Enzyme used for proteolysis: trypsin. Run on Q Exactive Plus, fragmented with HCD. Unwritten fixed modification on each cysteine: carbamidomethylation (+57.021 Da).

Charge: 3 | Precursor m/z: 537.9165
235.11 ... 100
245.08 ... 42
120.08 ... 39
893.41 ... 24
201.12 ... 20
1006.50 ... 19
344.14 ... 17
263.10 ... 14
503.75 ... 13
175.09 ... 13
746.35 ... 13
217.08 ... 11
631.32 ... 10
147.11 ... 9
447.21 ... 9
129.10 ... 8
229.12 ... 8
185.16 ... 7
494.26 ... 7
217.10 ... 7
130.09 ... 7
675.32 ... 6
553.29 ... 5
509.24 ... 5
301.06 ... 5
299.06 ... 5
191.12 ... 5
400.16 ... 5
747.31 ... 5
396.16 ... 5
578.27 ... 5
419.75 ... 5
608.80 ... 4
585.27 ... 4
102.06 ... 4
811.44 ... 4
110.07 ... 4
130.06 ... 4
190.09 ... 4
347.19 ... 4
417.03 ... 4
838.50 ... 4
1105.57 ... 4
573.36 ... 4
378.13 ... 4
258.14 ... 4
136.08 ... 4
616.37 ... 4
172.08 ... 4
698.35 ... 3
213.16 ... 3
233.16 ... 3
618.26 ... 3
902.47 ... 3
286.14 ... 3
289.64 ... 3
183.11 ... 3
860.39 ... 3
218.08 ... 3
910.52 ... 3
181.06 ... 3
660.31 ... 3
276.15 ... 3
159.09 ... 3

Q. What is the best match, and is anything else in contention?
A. DFDEVLFN[Deamidated]HFAEK
Match confidence: near certain

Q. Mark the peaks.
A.
102.06: Imm-E
110.07: Imm-H
120.08: Imm-F
129.10: y1-H2O+
130.09: y1-NH3+
147.11: y1+
185.16: internal VL-CO
201.12: internal EV-CO
213.16: internal VL
217.08: internal DE-CO
229.12: internal EV
235.11: a2+
245.08: internal DE
258.14: y2-H2O+
263.10: b2+
276.15: y2+
344.14: internal DEV
347.19: y3+
378.13: b3+
400.16: internal FN[Deamidated]H
447.21: y7++
494.26: y4+
503.75: y8++
553.29: y9++
608.80: y10-H2O++
631.32: y5+
675.32: y11++
746.35: y6+
893.41: y7+
1006.50: y8+
1105.57: y9+

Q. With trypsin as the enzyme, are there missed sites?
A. Missed cleavages: none.

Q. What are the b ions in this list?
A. b2 and b3.

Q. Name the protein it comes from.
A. Uncharacterized protein (AXG93_209s1180, A0A176VHK3), residues 233 to 245.